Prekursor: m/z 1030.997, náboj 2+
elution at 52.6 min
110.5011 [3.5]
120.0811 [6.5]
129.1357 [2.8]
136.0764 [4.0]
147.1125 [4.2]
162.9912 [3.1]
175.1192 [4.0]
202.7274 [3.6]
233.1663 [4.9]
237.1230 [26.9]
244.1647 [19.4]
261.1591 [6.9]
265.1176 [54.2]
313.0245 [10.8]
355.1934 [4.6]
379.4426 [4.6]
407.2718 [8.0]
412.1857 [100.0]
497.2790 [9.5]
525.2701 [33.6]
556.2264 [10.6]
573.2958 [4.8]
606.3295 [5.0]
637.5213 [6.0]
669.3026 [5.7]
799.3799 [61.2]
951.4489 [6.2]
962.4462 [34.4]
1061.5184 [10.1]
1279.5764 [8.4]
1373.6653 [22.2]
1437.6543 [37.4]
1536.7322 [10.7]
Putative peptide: TYFIVGTAM[Oxidation]VYPEEAEPK
Confidence: 99%
Modifications: oxidation on M9
Molecular formula: C95H141N19O30S
Theoretical neutral mass: 2059.9812 Da
Taxon: Homo sapiens
Precursor neutral mass: 2059.979 Da
Marked peaks: 147.1125 -> y1, 244.1647 -> y2, 799.3799 -> y7, 962.4462 -> y8, 1061.5184 -> y9, 1279.5764 -> y11, 1437.6543 -> y13, 1536.7322 -> y14, 265.1176 -> b2, 412.1857 -> b3, 525.2701 -> b4, 355.1934 -> y3-H2O, 606.3295 -> b5-H2O, 237.1230 -> a2, 497.2790 -> a4, 233.1663 -> internal FI-CO, 261.1591 -> internal FI, 556.2264 -> internal PEEAE, 120.0811 -> imm F, 136.0764 -> imm Y

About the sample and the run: In terms of species, the sample is from Homo sapiens. The experiment used HCD for fragmentation.